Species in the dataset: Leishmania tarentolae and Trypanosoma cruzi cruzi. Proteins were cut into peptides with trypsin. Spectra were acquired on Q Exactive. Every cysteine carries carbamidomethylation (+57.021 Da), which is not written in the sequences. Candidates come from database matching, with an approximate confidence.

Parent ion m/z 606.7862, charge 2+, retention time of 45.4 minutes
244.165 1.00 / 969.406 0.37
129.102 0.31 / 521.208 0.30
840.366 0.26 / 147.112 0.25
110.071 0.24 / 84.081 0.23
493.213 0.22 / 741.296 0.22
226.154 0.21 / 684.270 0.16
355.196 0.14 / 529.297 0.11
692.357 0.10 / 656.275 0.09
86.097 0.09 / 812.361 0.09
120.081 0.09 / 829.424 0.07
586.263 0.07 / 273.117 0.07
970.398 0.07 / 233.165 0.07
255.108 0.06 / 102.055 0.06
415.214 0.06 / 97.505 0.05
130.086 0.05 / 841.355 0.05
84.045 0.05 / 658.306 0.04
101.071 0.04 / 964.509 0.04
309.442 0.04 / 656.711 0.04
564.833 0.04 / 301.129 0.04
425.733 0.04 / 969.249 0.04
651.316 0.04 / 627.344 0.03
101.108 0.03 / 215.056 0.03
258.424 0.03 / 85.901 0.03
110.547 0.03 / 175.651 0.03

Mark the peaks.
- 84.05: a1
- 84.08: immonium K-NH3
- 101.07: immonium Q
- 101.11: immonium K
- 102.06: immonium E
- 110.07: immonium H
- 129.10: y1-H2O
- 130.09: y1-NH3
- 147.11: y1
- 226.15: y2-H2O
- 244.17: y2
- 255.11: GSQ-H2O internal
- 273.12: GSQ internal
- 301.13: HY internal
- 355.20: y3-H2O
- 415.21: y7²⁺
- 493.21: a5
- 521.21: b5
- 529.30: y5
- 656.28: a6
- 684.27: b6
- 692.36: y6
- 741.30: b7
- 829.42: y7
- 840.37: b8
- 969.41: b9

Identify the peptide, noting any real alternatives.
1. (-17.03)-QGSQHYGVEPK - confident, 99%